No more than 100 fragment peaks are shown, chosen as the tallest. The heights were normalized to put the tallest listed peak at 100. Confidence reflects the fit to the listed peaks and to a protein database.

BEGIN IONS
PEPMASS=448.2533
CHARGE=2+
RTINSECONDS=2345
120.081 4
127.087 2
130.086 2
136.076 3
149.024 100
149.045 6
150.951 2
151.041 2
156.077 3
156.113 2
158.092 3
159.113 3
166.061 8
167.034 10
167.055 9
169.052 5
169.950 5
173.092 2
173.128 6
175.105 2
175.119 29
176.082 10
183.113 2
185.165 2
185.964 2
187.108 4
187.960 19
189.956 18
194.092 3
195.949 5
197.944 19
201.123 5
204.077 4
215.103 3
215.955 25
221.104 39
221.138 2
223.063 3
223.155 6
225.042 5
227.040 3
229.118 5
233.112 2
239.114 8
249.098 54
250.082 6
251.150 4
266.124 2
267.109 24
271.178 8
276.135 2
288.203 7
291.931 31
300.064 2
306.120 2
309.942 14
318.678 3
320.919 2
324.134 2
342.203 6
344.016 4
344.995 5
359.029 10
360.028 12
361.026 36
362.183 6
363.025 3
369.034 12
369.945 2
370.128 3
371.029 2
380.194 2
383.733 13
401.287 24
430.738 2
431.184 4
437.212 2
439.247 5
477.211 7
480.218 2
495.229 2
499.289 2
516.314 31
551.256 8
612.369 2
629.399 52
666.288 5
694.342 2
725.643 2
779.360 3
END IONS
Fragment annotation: y1-NH3 (158.092); y1 (175.119); a2 (239.114); b2-H2O (249.098); b2 (267.109); y2-NH3 (271.178); y2 (288.203); internal-LDI (342.203); b3-H2O (362.183); b3 (380.194); y6 2+ (383.733); y3 (401.287); precursor-H2O 2+ (439.247); b4-H2O (477.211); y4-NH3 (499.289); y4 (516.314); y5-NH3 (612.369); y5 (629.399)
Plausible peptides:
#1 EHLDILR: 0.99
Precursor error: -0.3 ppm
Matched intensity: 34%
Cleavages seen: 6 of 6
Taxon: Salpingoeca rosetta
Measured neutral mass: 894.492 Da
Order not fixed by the main ion series: none

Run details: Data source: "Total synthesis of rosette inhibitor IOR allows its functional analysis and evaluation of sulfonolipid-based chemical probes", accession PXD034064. The peptides result from digestion with trypsin.